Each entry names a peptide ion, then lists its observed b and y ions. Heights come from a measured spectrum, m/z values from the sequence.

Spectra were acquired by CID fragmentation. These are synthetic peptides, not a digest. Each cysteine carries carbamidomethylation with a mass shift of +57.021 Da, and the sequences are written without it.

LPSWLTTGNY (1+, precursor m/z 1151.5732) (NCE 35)
353.1456 / 6% (y3)
454.1932 / 2% (y4)
484.2554 / 29% (b4)
555.2409 / 10% (y5)
597.3395 / 31% (b5)
668.3250 / 27% (y6)
698.3872 / 28% (b6)
799.4349 / 15% (b7)
854.4043 / 20% (y7)
856.4564 / 6% (b8)
941.4363 / 9% (y8)
970.4993 / 100% (b9)
1038.4891 / 16% (y9)

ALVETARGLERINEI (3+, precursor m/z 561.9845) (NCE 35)
185.1284 / 5% (b2)
284.1969 / 3% (b3)
375.1874 / 1% (y3)
413.2395 / 1% (b4)
456.2691 / 3% (b9(2+))
550.3146 / 3% (y9(2+))
585.8331 / 4% (y10(2+))
598.8409 / 2% (b11(2+))
636.3569 / 10% (y11(2+))
655.3830 / 4% (b12(2+))
700.8782 / 23% (y12(2+))
712.4044 / 7% (b13(2+))
741.4254 / 12% (b7)
750.4125 / 100% (y13(2+))
773.4152 / 3% (y6)
776.9257 / 38% (b14(2+))

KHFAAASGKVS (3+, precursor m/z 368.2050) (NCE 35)
106.0499 / 2% (y1)
205.1183 / 3% (y2)
239.1370 / 27% (y5(2+))
242.6370 / 21% (b4(2+))
266.1612 / 19% (b2)
274.6556 / 24% (y6(2+))
278.1555 / 49% (b5(2+))
310.1741 / 4% (y7(2+))
313.6741 / 95% (b6(2+))
333.2133 / 13% (y3)
345.6927 / 3% (y8(2+))
357.1901 / 92% (b7(2+))
385.7008 / 3% (b8(2+))
390.2347 / 42% (y4)
413.2296 / 8% (b3)
419.2269 / 3% (y9(2+))
449.7483 / 9% (b9(2+))
477.2667 / 100% (y5)
484.2667 / 22% (b4)
487.7563 / 7% (y10(2+))
499.2825 / 15% (b10(2+))
548.3038 / 37% (y6)
555.3038 / 25% (b5)
619.3409 / 11% (y7)
626.3409 / 11% (b6)

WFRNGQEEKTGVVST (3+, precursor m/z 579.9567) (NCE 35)
207.0975 / 5% (y2)
524.2358 / 2% (b8(2+))
563.3035 / 12% (y6)
667.3178 / 2% (b11(2+))
702.8575 / 4% (y13(2+))
716.8521 / 23% (b12(2+))
766.3862 / 100% (b13(2+))
776.3917 / 4% (y14(2+))
809.9023 / 54% (b14(2+))
820.4411 / 2% (y8)
1047.4642 / 2% (b8)

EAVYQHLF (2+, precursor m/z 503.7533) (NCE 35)
166.0863 / 17% (y1)
201.0870 / 7% (b2)
279.1703 / 4% (y2)
300.1554 / 7% (b3)
354.1792 / 42% (y5(2+))
403.7134 / 37% (y6(2+))
416.2292 / 38% (y3)
421.2138 / 31% (b7(2+))
439.2320 / 2% (y7(2+))
463.2187 / 4% (b4)
544.2878 / 61% (y4)
591.2773 / 2% (b5)
707.3511 / 100% (y5)
728.3362 / 2% (b6)
806.4196 / 13% (y6)
841.4203 / 10% (b7)
877.4567 / 19% (y7)

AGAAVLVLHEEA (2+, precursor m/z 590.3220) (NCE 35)
200.1030 / 2% (b3)
271.1401 / 9% (b4)
348.1401 / 2% (y3)
370.2085 / 15% (b5)
455.2556 / 4% (y8(2+))
481.2769 / 4% (b10(2+))
483.2926 / 18% (b6)
485.1991 / 18% (y4)
490.7742 / 2% (y9(2+))
526.2928 / 3% (y10(2+))
545.7982 / 100% (b11(2+))
554.8035 / 6% (y11(2+))
582.3610 / 10% (b7)
598.2831 / 11% (y5)
695.4450 / 17% (b8)
697.3515 / 20% (y6)
810.4356 / 31% (y7)
832.5040 / 14% (b9)
909.5040 / 13% (y8)
961.5466 / 5% (b10)
1090.5891 / 2% (b11)